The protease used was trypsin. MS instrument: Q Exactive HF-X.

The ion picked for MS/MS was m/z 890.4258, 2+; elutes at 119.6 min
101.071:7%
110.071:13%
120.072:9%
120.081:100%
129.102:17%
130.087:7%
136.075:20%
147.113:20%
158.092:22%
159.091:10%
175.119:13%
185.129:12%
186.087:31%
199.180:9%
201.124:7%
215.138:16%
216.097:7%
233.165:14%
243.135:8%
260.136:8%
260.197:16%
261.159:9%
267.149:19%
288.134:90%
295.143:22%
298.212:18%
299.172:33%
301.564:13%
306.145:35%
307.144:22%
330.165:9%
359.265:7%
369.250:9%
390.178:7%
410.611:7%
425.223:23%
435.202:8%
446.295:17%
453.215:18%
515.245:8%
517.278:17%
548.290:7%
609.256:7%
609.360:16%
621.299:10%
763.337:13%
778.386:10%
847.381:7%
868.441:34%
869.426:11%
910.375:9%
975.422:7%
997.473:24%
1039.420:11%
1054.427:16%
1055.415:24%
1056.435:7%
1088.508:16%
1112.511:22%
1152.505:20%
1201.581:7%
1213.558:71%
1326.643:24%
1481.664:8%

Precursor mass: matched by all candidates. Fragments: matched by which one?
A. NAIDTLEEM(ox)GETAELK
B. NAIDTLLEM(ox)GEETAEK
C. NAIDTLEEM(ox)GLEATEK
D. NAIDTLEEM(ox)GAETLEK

Candidate B. Count of matched b and y ions: 7 for A, 9 for B, 6 for C and 6 for D.

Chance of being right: 90%
Labelled peaks: 129.102 -> y1-H2O, 130.087 -> y1-NH3, 147.113 -> y1, 158.092 -> a2, 186.087 -> b2, 299.172 -> b3, 330.165 -> y3-NH3, 515.245 -> b5, 763.337 -> y7, 910.375 -> y8, 975.422 -> y9-CH4SO, 1039.420 -> y9, 1088.508 -> y10-CH4SO, 1152.505 -> y10, 1481.664 -> y13
Further peaks fit a co-eluting peptide: GTFFITDEGSDYSVIK, 2+, precursor 889.93. Ions: 260.197 -> y2, 306.145 -> b3, 359.265 -> y3, 446.295 -> y4, 453.215 -> b4, 609.360 -> y5, 868.441 -> y8, 1112.511 -> y10, 1213.558 -> y11, 1326.643 -> y12